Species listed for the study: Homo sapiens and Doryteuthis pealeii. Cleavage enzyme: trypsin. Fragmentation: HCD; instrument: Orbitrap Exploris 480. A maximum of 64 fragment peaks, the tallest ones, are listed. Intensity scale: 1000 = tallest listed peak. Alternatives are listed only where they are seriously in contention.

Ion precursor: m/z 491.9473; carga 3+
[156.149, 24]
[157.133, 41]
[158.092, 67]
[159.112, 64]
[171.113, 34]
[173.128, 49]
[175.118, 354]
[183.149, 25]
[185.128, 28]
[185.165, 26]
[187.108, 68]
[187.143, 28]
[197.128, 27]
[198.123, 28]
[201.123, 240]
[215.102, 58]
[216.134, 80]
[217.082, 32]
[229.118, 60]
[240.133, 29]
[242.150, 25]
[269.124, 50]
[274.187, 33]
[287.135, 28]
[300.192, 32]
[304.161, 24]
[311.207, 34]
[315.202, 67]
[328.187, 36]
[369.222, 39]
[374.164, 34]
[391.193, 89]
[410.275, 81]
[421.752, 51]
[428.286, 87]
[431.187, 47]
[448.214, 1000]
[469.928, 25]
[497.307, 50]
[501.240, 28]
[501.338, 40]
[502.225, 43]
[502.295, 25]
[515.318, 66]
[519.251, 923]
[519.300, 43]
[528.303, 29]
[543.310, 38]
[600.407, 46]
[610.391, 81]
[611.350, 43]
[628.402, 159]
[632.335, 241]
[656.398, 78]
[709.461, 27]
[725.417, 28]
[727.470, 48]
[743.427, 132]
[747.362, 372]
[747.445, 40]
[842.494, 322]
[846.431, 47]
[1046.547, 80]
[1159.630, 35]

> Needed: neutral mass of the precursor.
(m/z − 1.00728) × 3 = 1472.820 Da.

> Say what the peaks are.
{"y(1)": 175.118, "y(2)": 304.161, "y(3)": 391.193, "y(4)": 448.214, "y(5)": 519.251, "y(6)": 632.335, "y(7)": 747.362, "y(8)": 846.431, "y(10)": 1046.547, "y(11)": 1159.630, "b(2)": 187.108, "b(3)": 315.202, "b(4)": 428.286, "b(5)": 515.318, "b(6)": 628.402, "b(7)": 727.470, "b(8)": 842.494, "b(8)++": 421.752, "y(1)-NH3": 158.092, "y(2)-NH3": 287.135, "y(3)-NH3": 374.164, "y(4)-NH3": 431.187, "y(5)-H2O": 501.240, "y(5)-NH3": 502.225, "b(4)-H2O": 410.275, "b(5)-H2O": 497.307, "b(6)-H2O": 610.391, "b(7)-H2O": 709.461, "a(2)": 159.112, "a(6)": 600.407, "int. LA-CO": 157.133, "int. IS-CO": 173.128, "int. LA": 185.128, "int. SK-H2O": 198.123, "int. IS": 201.123, "int. VD": 215.102, "int. SK": 216.134, "int. SE": 217.082, "int. DL": 229.118, "int. LAG": 242.150, "int. SLV": 300.192, "int. LVD": 328.187}

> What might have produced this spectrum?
{"VSKISLVDLAGSER": "confident"}

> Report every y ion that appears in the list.
y1, y2, y3, y4, y5, y6, y7, y8, y10 and y11.